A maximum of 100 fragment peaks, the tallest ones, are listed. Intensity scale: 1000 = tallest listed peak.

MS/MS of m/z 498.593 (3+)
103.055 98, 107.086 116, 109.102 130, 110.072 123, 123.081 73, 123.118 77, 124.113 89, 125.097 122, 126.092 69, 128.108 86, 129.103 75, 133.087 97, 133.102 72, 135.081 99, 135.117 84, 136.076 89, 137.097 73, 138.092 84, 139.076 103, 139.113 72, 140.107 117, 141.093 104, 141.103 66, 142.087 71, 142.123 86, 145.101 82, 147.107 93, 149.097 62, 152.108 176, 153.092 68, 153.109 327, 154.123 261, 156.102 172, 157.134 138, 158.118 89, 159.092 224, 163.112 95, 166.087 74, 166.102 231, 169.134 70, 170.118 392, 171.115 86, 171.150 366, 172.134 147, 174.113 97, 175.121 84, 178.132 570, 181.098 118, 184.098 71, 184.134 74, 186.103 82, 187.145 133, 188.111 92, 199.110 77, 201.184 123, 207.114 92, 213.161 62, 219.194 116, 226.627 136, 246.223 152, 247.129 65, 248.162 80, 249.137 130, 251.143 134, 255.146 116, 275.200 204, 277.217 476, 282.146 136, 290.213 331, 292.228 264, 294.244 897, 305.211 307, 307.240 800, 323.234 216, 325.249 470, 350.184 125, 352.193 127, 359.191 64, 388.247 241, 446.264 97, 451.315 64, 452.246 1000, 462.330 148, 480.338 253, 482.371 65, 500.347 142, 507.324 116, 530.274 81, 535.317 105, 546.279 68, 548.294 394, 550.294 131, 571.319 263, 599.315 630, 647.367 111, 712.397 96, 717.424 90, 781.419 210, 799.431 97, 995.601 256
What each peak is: none
Top hit: no reliable match

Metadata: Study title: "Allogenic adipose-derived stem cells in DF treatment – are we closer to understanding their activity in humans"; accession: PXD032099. The sample was sourced from Homo sapiens. Experimental condition: material: wound scraping; clinical group: neuropathic diabetic foot ulcer. Peptides were generated by digestion with trypsin. The instrument was Q Exactive. Where isotope peaks gave a fragment's charge, it was converted to its singly charged m/z.